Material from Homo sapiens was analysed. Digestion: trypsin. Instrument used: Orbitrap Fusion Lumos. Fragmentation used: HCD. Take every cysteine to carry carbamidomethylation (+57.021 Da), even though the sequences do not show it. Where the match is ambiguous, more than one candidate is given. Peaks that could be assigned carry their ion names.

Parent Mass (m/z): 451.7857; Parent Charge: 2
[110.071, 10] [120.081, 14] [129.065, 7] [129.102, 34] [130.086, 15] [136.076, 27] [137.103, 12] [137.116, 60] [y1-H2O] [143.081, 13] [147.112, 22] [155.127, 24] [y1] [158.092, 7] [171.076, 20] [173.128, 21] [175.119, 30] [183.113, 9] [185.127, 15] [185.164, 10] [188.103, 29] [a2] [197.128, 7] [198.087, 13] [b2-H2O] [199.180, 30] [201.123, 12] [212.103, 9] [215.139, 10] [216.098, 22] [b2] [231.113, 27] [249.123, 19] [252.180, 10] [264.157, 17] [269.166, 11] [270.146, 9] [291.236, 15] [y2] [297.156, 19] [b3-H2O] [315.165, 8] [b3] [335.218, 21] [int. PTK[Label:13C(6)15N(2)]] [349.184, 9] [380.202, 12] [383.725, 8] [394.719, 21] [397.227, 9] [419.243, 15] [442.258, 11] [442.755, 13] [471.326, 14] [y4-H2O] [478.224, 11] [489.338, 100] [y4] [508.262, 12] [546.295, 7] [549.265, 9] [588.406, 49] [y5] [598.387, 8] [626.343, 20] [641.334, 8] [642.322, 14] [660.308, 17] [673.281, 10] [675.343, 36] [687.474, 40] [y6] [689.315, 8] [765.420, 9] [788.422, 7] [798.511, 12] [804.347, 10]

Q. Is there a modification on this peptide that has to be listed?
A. Yes. On the peptide: a heavy SILAC label on K7 and a heavy SILAC label on K8.

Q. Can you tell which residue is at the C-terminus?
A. K = lysine.

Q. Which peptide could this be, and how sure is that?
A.
* NTVVPTK[Label:13C(6)15N(2)]K[Label:13C(6)15N(2)], probability 99%

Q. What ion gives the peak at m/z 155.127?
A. The ion at m/z 155.127 is y1, corresponding to the last residue (K), charge 1+.